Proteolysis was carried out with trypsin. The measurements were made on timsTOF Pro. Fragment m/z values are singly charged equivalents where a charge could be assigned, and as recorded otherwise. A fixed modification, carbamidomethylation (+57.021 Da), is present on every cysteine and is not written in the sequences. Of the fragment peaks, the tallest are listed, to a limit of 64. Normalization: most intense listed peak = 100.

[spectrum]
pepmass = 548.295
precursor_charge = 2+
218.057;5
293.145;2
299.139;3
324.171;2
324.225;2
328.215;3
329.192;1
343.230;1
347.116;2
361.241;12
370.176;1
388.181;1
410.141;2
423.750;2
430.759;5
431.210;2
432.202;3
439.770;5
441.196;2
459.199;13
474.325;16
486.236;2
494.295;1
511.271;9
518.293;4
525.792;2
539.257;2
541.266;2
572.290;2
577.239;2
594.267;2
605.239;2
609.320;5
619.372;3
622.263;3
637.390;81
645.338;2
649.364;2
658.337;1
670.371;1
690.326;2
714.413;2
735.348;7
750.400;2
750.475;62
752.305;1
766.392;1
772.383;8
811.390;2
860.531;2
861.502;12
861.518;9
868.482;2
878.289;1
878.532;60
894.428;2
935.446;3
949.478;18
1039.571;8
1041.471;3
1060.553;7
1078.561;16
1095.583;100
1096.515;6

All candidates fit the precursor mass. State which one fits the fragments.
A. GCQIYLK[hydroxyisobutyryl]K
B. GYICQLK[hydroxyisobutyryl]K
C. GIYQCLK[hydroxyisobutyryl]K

Final answer: A, GCQIYLK[hydroxyisobutyryl]K. The b and y ions that match come to 11 for A, 5 for B and 5 for C.

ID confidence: 85%
Fragment matches: {"218.06": "b2", "343.23": "y2-H2O", "361.24": "y2", "439.77": "y6++", "441.20": "b4-H2O", "459.20": "b4", "474.33": "y3", "511.27": "y7-NH3++", "518.29": "int(QIYL)", "594.27": "a5", "605.24": "b5-NH3", "622.26": "b5", "637.39": "y4", "735.35": "b6", "750.48": "y5", "861.50": "y6-NH3", "878.53": "y6", "949.48": "b7", "1095.58": "prec"}